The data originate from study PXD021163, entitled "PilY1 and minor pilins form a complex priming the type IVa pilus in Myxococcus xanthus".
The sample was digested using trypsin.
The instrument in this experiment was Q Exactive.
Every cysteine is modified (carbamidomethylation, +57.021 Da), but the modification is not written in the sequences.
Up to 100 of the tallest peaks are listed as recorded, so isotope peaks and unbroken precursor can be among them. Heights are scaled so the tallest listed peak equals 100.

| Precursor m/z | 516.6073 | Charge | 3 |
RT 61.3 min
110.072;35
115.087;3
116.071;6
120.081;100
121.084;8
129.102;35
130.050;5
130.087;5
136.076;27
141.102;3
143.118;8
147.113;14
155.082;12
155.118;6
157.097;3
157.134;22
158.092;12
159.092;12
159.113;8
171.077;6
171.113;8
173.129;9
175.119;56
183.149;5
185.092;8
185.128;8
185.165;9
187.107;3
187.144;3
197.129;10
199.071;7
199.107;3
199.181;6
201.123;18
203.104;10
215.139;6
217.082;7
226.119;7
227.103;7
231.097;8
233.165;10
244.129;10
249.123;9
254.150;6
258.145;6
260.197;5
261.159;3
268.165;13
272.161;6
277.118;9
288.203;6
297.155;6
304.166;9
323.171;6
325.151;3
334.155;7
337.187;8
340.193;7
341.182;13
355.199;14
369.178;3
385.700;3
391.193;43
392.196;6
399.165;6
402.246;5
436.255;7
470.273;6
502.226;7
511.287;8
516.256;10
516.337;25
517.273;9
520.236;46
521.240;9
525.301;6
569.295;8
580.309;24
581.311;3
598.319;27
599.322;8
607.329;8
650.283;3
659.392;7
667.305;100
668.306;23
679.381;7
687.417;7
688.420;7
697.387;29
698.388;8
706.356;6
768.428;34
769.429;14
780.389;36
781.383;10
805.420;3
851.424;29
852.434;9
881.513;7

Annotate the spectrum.
y1 175.119, y3 391.193, y4 520.236, y5 667.305, y5^2 334.155, y6 780.389, y7 851.424, b2 244.129, b3 341.182, b5 511.287, b6 598.319, b7 697.387, b8 768.428, b9 881.513, y1-NH3 158.092, y4-H2O 502.226, y5-NH3 650.283, y5-H2O^2 325.151, b2-H2O 226.119, b2-NH3 227.103, b3-H2O 323.171, b6-H2O 580.309, b7-H2O 679.381, b7-H2O^2 340.193, int. GL-CO 143.118, int. PG 155.082, int. AI-CO 157.134, int. SV-CO 159.113, int. GL 171.113, int. LS-CO 173.129, int. AI 185.128, int. SV 187.107, int. ES-H2O 199.071, int. LS 201.123, int. ES 217.082, int. IF-CO 233.165, int. FE-CO 249.123, int. GLS 258.145, int. IF 261.159, int. PGL 268.165, int. FE 277.118, int. PGLS 355.199, int. PGLSVA 525.301, F immonium 120.081, F immonium iso1 121.084, y3 iso1 392.196, y4 iso1 521.240, b6-H2O iso1 581.311, b6 iso1 599.322, y5 iso1 668.306, b7 iso1 698.388, b8 iso1 769.429, y7 iso1 852.434

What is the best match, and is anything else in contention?
KDPGLSVAIFESER (0.99)